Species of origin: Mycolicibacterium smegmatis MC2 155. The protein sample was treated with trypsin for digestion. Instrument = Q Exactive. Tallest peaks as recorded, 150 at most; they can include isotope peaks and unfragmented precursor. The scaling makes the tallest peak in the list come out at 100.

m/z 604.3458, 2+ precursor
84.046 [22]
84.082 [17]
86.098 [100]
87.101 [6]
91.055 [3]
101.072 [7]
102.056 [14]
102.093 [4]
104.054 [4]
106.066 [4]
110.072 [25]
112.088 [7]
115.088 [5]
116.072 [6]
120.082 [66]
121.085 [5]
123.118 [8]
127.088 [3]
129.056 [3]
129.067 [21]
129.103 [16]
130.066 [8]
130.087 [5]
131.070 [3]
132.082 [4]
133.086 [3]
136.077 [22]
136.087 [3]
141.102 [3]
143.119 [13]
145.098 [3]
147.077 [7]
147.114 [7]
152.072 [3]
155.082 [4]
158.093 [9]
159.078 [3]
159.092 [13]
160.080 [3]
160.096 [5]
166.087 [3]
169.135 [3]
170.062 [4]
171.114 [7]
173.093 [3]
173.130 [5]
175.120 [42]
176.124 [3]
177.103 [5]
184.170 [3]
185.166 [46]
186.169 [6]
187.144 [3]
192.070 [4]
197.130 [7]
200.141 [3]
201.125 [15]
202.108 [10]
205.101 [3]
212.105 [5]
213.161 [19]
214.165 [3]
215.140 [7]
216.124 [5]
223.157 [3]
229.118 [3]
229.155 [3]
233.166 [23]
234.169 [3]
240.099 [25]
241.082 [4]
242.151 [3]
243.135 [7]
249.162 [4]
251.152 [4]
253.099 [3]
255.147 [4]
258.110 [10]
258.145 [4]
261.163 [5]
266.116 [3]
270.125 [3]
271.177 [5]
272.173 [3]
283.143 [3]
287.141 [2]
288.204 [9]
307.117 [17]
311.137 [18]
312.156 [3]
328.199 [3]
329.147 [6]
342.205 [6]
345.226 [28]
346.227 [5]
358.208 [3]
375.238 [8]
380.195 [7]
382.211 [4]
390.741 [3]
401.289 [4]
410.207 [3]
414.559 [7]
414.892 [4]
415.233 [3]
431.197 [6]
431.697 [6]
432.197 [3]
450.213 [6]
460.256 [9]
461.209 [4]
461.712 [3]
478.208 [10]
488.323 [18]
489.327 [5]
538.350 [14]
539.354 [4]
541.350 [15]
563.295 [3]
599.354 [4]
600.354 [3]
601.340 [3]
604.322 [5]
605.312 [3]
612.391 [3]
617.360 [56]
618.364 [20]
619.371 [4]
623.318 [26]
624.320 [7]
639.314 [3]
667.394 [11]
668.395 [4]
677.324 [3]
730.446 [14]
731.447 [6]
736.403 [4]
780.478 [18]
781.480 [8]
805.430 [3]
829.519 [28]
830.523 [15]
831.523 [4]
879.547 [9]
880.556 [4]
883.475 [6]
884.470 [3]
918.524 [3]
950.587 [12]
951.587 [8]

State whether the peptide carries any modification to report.
Negative.

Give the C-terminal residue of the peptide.
Arginine, i.e. R.

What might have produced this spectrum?
EQAVLEHLLR (confident)

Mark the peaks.
m/z 175.120: y1
m/z 288.204: y2
m/z 401.289: y3
m/z 538.350: y4
m/z 667.394: y5
m/z 780.478: y6
m/z 390.741: y6^2
m/z 879.547: y7
m/z 950.587: y8
m/z 258.110: b2
m/z 329.147: b3
m/z 158.093: y1-NH3
m/z 271.177: y2-NH3
m/z 240.099: b2-H2O
m/z 241.082: b2-NH3
m/z 311.137: b3-H2O
m/z 410.207: b4-H2O
m/z 102.056: a1
m/z 342.205: internal-VLE
m/z 380.195: internal-LEH
m/z 84.046: imm E-H2O
m/z 86.098: imm L/I
m/z 101.072: imm Q
m/z 110.072: imm H
m/z 112.088: imm R-NH3
m/z 87.101: imm L/I+i
m/z 176.124: y1+i
m/z 539.354: y4+i
m/z 668.395: y5+i
m/z 781.480: y6+i
m/z 880.556: y7+i
m/z 951.587: y8+i

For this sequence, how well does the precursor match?
Expected m/z 604.3433; deviation +4.1 ppm.

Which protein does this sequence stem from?
Magnesium chelatase (MSMEG_5512, A0R3L1), residues 358 to 367; it is shared, with other genes numbering 1.